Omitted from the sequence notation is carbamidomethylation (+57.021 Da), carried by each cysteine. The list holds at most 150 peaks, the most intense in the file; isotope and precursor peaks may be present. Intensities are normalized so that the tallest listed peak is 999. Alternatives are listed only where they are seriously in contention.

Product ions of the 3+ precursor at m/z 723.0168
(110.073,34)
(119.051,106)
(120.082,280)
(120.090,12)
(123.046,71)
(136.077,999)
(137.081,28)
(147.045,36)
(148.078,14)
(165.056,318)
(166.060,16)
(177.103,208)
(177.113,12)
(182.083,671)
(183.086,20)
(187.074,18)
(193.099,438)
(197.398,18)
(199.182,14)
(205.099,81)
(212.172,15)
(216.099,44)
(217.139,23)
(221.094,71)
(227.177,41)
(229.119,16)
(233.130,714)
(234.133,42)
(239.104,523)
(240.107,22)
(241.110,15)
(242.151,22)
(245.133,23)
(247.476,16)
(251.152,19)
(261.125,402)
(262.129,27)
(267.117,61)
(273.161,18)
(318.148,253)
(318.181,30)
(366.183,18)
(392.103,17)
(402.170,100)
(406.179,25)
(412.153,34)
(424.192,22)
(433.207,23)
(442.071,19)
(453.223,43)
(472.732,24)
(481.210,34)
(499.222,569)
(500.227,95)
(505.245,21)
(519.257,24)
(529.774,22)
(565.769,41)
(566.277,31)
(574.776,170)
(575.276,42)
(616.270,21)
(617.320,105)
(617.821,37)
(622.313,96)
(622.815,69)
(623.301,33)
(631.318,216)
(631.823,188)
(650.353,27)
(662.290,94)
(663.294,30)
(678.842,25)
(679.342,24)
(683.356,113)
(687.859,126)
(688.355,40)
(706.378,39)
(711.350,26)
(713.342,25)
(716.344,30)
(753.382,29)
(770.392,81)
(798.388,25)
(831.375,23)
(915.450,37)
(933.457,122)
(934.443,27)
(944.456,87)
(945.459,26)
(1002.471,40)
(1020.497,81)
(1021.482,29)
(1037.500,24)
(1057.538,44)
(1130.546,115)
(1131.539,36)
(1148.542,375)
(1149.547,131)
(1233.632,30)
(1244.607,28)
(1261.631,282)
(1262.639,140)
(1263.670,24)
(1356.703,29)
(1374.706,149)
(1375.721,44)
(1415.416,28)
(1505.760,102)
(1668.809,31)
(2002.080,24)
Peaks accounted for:
- immonium H, 110.07
- immonium F, 120.08
- immonium Y, 136.08
- immonium Y isotope, 137.08
- a2, 177.10
- y1, 182.08
- y1 isotope, 183.09
- LL-CO internal, 199.18
- b2, 205.10
- SQ internal, 216.10
- LM-CO internal, 217.14
- y2-H2O, 221.09
- LL internal, 227.18
- ID internal, 229.12
- YP-CO internal, 233.13
- YP-CO internal isotope, 234.13
- y2, 239.10
- y2 isotope, 240.11
- QL internal, 242.15
- LM internal, 245.13
- LH internal, 251.15
- YP internal, 261.13
- YP internal isotope, 262.13
- PYG internal, 318.15
- b3, 318.18
- DLH internal, 366.18
- y3, 402.17
- YPY internal, 424.19
- b4, 433.21
- y4-H2O, 481.21
- y4, 499.22
- y4 isotope, 500.23
- b10-H2O++, 565.77
- b10++, 574.78
- b10++ isotope, 575.28
- b11-H2O++, 622.31
- b11-H2O++ isotope, 622.82
- b11++, 631.32
- b11++ isotope, 631.82
- y5, 662.29
- y5 isotope, 663.29
- b6, 683.36
- b12++, 687.86
- b12++ isotope, 688.36
- b13++, 753.38
- b7, 770.39
- b8-H2O, 915.45
- b8, 933.46
- b9-H2O, 1002.47
- b9, 1020.50
- b10-H2O, 1130.55
- b10-H2O isotope, 1131.54
- b10, 1148.54
- b10 isotope, 1149.55
- a11, 1233.63
- b11-NH3, 1244.61
- b11, 1261.63
- b11 isotope, 1262.64
- b12-H2O, 1356.70
- b12, 1374.71
- b12 isotope, 1375.72
- b13, 1505.76
- b14, 1668.81
Interpretation: GFIDLHSYSQLLMYPYGY
Match confidence: 99%
Chemical formula: C104H143N21O28S; Backbone bonds with an ion: 15 of 17; Protein: Carboxypeptidase A4 (CPA4, Q9UI42); Residues: 303-320; Taxon: Homo sapiens; Measured neutral mass: 2166.029 Da; Order taken from the database: G1-F2, L5-H6

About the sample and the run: Sample species: Homo sapiens. Note that fragmentation was by HCD.